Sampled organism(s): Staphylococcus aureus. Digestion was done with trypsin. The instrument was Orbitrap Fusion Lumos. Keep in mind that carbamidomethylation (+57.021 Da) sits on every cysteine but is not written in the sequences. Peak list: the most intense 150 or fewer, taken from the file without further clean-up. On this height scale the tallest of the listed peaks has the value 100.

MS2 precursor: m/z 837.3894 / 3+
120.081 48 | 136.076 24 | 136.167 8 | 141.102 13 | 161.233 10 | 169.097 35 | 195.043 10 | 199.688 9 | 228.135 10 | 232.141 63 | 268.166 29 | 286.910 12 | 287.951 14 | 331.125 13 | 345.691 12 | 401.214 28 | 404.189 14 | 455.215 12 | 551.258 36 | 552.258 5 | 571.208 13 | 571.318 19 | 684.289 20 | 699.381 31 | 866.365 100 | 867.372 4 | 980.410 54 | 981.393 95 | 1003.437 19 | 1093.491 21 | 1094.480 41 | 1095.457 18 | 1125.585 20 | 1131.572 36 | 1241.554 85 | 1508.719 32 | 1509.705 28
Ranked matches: {"EESENIMAVPAVFLNGEEFGN(deam)GR": "90%"}
Modifications: deamidation on N21
Molecular formula: C108H164N28O39S
Theoretical neutral mass: 2509.1431 Da
Mass error: +1.3 ppm
Backbone bonds with an ion: 7 of 22
Protein: Alkyl hydroperoxide reductase subunit F (ahpF, P66012)
Residues: 159-181
Species: Staphylococcus aureus
Precursor neutral mass: 2509.146 Da
Order not fixed by the main ion series: E1-V9, P10-F13, G16-E18, G20-N21, G22-R23
Interpreted peaks: F immonium = 120.081, y2 = 232.141, AVP internal = 268.166, SEN internal = 331.125, y4 = 404.189, y5 = 551.258, y5 iso1 = 552.258, b6-H2O = 684.289, y8 = 866.365, y8 iso1 = 867.372, y9 = 980.410, b9 = 1003.437, y10 = 1093.491